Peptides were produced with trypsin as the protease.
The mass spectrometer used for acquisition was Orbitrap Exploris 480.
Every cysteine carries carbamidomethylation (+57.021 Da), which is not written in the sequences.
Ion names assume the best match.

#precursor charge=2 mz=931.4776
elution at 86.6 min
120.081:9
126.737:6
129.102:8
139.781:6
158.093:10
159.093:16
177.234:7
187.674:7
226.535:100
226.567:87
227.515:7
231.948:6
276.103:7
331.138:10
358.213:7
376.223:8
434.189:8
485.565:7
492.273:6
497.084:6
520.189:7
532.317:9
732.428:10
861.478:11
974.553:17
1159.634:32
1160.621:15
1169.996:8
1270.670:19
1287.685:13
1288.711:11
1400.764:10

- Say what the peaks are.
  - y3+ +QTK, 376.22
- y5+ +GV, 532.32
- y7+ +SL, 732.43
- y8+ +E, 861.48
- y9+ +L, 974.55
- y11+ +GQ, 1159.63
- y12+ +Q, 1287.69
- y13+ +L, 1400.76
- b3+ +MGS, 276.10
- y1-H2O+, 129.10
- y3-H2O+, 358.21
- y12-NH3+, 1270.67
- immonium W, 159.09

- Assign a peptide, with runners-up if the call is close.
  1. MGSWLQGQLESLGVQTK (prob. 0.99)

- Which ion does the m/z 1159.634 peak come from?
  The m/z 1159.634 peak is y11+, meaning the last 11 residues (GQLESLGVQTK), charge 1+.